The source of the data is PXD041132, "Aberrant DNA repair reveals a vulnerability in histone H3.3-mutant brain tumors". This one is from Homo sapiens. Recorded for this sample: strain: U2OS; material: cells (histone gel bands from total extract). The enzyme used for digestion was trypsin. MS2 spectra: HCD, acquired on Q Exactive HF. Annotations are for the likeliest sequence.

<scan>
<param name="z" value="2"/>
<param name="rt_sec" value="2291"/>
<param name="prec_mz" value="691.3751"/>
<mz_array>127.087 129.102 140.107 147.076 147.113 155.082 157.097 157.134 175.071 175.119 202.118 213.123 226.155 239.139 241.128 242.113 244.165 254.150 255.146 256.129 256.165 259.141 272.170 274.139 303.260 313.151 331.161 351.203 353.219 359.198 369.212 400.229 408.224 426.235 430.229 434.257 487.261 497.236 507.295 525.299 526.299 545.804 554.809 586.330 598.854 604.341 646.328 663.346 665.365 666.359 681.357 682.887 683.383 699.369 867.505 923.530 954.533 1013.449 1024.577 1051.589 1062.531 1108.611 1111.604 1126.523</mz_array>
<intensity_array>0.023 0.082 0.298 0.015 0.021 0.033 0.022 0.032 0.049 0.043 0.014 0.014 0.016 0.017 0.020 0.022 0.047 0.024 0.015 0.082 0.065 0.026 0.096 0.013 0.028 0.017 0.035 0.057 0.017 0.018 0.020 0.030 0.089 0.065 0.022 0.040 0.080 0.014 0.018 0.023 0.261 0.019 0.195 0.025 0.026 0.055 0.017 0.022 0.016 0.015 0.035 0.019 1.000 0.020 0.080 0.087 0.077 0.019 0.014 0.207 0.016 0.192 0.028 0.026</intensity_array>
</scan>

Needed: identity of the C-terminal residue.
The residue is arginine (R).

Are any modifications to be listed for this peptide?
Affirmative: propionylation on K7.

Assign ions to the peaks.
- 175.119: y1 +R
- 272.170: y2 +P
- 400.229: y3 +Q
- 487.261: y4 +S
- 586.330: y5 +V
- 683.383: y6 +P
- 867.505: y7 +K[+56.0262]
- 434.257: y7++
- 954.533: y8 +S
- 1051.589: y9 +P
- 526.299: y9++
- 1108.611: y10 +G
- 554.809: y10++
- 604.341: y11++ +V
- 175.071: b2 +SS
- 274.139: b3 +V
- 331.161: b4 +G
- 699.369: b7 +PSK[+56.0262]
- 255.146: y2-NH3
- 666.359: y6-NH3
- 545.804: y10-H2O++
- 256.129: b3-H2O
- 313.151: b4-H2O
- 497.236: b6-H2O
- 681.357: b7-H2O
- 147.076: a2
- 127.087: internal GP-CO
- 129.102: internal VG-CO
- 155.082: internal GP
- 157.097: internal VG
- 242.113: internal GPS
- 254.150: internal VGP
- 351.203: internal PSK[+56.0262]-H2O
- 369.212: internal PSK[+56.0262]
- 426.235: internal GPSK[+56.0262]

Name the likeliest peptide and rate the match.
SSVGPSK[+56.0262]PVSQPR
Probability: 0.90

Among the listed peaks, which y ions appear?
y1, y2, y3, y4, y5, y6, y7, y8, y9, y10 and y11.

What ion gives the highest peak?
The ion at m/z 683.383 is y6, corresponding to the last 6 residues (PVSQPR), charge 1+.

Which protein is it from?
Spindlin-1 (SPIN1, Q9Y657), residues 38 to 50.

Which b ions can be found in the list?
b2, b3, b4 and b7.